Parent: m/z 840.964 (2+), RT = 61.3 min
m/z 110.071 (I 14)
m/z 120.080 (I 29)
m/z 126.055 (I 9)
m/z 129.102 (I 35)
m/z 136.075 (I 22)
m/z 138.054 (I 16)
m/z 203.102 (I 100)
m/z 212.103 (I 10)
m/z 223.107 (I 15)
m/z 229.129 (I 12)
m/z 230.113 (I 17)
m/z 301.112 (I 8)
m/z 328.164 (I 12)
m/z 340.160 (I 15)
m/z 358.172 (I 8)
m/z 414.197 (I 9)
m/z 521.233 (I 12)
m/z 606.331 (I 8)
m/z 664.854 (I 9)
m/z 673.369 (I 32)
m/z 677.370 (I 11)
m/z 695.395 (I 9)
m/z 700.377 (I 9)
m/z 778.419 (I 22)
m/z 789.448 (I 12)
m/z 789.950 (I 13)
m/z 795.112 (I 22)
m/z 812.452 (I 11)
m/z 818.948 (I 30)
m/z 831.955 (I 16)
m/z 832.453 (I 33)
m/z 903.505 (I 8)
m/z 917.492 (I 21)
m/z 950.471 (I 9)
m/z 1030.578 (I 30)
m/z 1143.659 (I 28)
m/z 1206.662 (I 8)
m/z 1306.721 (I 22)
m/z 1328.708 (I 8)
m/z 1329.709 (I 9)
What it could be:
  AGTQYLLRTANRLFG - secure
Modified residues: none | Chemical formula: C75H121N23O21 | Theoretical neutral mass: 1679.9107 Da | Bond coverage: 8 of 14 | From protein: Serpin B9 (SERPINB9, P50453) | Position in protein: 80-94 | Taxon: Homo sapiens | Precursor neutral mass: 1679.913 Da
Fragment annotation: 120.08 immonium F; 136.08 immonium Y; 212.10 b3-H2O; 223.11 y2; 230.11 b3; 340.16 b4-H2O; 358.17 b4; 521.23 b5; 606.33 y5; 664.85 b12-NH3 2+; 673.37 b12 2+; 677.37 y6; 778.42 y7; 831.96 parent-H2O 2+; 832.45 parent-NH3 2+; 903.51 b8; 917.49 y8-NH3; 1030.58 y9-NH3; 1143.66 y10-NH3; 1306.72 y11-NH3; 1328.71 b12-NH3; 1329.71 b12-NH3 isotope

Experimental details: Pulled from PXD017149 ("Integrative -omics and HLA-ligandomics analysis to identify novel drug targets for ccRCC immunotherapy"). Organism: Homo sapiens. The sample: material: tumor tissue; clinical group: clear cell renal cell carcinoma; extract: HLA class II peptides (Tü39 and L243 immunoprecipitation). The samples were not digested with a protease. Mass spectrometer LTQ Orbitrap, fragmentation HCD.